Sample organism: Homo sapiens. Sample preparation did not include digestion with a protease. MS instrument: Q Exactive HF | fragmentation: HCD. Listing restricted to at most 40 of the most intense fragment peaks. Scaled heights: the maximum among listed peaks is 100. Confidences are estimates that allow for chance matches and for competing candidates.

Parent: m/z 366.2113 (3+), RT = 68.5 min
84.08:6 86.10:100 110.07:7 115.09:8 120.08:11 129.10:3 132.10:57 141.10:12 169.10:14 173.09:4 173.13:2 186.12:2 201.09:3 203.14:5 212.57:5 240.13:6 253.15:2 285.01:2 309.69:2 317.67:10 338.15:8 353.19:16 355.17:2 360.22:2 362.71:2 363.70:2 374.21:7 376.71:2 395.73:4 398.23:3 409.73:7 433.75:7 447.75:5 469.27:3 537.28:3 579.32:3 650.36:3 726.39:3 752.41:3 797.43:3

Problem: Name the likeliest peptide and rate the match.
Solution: AEHKIFPAAL
Assignment confidence: very high

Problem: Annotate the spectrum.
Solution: 86.10 imm L/I, 132.10 y1, 169.10 int. PA, 141.10 int. PA-CO, 120.08 imm F, 338.15 b3, 110.07 imm H, 240.13 int. PAA, 84.08 imm K-NH3, 203.14 y2, 447.75 b8^2, 173.09 a2, 726.39 b6, 201.09 b2, 579.32 b5, 363.70 b6^2

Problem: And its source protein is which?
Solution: Trifunctional purine biosynthetic protein adenosine-3 (GART, P22102), residues 979 to 988.

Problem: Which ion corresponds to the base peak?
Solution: m/z 86.10 = imm L/I; the immonium ion of leucine or isoleucine.